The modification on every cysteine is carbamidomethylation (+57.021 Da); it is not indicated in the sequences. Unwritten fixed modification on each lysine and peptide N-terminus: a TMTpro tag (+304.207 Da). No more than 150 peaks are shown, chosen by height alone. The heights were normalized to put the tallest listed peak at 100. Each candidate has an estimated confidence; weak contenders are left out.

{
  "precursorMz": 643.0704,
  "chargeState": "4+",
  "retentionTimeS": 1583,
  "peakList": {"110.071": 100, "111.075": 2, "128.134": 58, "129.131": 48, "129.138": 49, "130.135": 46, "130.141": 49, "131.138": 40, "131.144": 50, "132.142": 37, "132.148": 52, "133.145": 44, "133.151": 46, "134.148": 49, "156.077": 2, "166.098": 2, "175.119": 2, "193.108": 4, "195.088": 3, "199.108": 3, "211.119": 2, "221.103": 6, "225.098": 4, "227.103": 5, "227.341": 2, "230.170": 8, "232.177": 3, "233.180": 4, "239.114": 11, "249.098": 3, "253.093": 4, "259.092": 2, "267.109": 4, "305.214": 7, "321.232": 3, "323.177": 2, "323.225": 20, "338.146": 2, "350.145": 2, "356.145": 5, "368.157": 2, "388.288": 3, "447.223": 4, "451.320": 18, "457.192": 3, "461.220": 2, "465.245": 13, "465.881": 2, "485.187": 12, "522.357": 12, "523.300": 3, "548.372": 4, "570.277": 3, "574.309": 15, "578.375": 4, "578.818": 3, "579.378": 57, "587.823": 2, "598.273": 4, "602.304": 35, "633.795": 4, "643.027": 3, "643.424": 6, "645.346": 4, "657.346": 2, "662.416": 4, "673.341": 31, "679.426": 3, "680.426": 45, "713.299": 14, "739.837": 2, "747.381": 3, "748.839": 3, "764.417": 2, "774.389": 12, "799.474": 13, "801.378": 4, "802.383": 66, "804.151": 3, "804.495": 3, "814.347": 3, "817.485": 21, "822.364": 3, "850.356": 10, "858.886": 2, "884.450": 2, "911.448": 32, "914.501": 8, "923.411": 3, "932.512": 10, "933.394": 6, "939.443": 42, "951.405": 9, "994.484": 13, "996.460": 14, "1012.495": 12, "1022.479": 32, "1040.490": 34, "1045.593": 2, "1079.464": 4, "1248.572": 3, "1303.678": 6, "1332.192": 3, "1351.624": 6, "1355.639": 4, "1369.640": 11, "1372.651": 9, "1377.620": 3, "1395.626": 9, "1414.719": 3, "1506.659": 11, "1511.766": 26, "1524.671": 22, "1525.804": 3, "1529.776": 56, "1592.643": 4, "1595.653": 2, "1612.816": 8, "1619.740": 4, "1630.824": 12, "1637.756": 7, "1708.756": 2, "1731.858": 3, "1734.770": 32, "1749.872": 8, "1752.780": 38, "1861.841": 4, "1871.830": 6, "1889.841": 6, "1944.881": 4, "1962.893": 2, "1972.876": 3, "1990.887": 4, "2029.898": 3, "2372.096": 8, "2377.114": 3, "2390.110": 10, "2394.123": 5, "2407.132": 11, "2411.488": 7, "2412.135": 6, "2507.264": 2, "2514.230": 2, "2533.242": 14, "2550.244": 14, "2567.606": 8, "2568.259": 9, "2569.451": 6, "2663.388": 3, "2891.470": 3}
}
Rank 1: CHAEHTPEEEIDHTGAK
Confidence in the match: 99%
Competing matches: n/a
Modified residues: only the fixed ones; Formula: C96[13C]14H171N27[15N]4O37S; Calculated mass: 2568.2524 Da; Share of listed intensity explained: 83%; Backbone bonds with an ion: 15 of 16; From protein: Heat shock 70 kDa protein 4L (Hspa4l, F7F2F3); Residues: 719-735; Taxon: Rattus norvegicus; Precursor neutral mass: 2568.252 Da; Stretches of unproven order: P7-E8
Assignments: 110.071 imm. H, 802.383 b4, 128.134 tag reporter, 579.378 y3, 1529.776 y11, 132.148 tag reporter, 131.144 tag reporter, 130.141 tag reporter, 134.148 tag reporter, 129.138 tag reporter, 129.131 tag reporter, 130.135 tag reporter, 133.151 tag reporter, 680.426 y4, 133.145 tag reporter, 939.443 b5, 131.138 tag reporter, 1752.780 b12, 132.142 tag reporter, 602.304 b2, 1040.490 b6, 1022.479 b6-H2O, 1734.770 b12-H2O, 911.448 a5, 673.341 b3, 1511.766 y11-H2O, 1524.671 b10, 817.485 y5, 451.320 y1, 574.309 a2, 713.299 internal PEEEID, 799.474 y5-H2O, 465.245 b1, 1012.495 a6, 522.357 y2, 774.389 a4, 485.187 internal PEEE, 1630.824 y12, 239.114 internal HT, 1506.659 b10-H2O, 932.512 y6, 1395.626 b9, 1749.872 y13-H2O, 914.501 y6-H2O, 1612.816 y12-H2O, 1637.756 b11, 305.214 whole tag, 221.103 internal HT-H2O, 1871.830 b13-H2O, 1303.678 y9, 1889.841 b13, 227.103 internal PE, 356.145 internal PEE, 267.109 internal EH, 1861.841 a13, 645.346 a3, 253.093 internal DH, 1619.740 b11-H2O, 662.416 y4-H2O, 633.795 b8^2, 225.098 internal DH-CO, 598.273 internal PEEEI, 1990.887 b14, 1377.620 b9-H2O, 199.108 internal TP, 523.300 y7^2, 1972.876 b14-H2O, 1248.572 b8-H2O, 249.098 internal EH-H2O, 457.192 internal TPEE, 1414.719 y10-H2O, 2029.898 b15-H2O, 578.818 y8-H2O^2, 465.881 b9^3, 884.450 y13^2, 587.823 y8^2, 111.075 imm. H iso1, 259.092 internal EE, 350.145 internal EHT-H2O, 461.220 b5-H2O^2, 1962.893 a14, 338.146 internal HAE, 1045.593 y7, 368.157 internal EHT, 211.119 internal HT-CO

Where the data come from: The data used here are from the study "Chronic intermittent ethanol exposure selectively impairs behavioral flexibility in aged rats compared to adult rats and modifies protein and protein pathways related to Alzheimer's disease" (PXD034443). Taxonomy: Rattus norvegicus. The sample: material: hippocampus; time: aged (70 weeks old at start); tmt mix: ethanol gavage and water gavage rats; fraction: 9. Digestion enzyme: trypsin. Instrument = Q Exactive HF.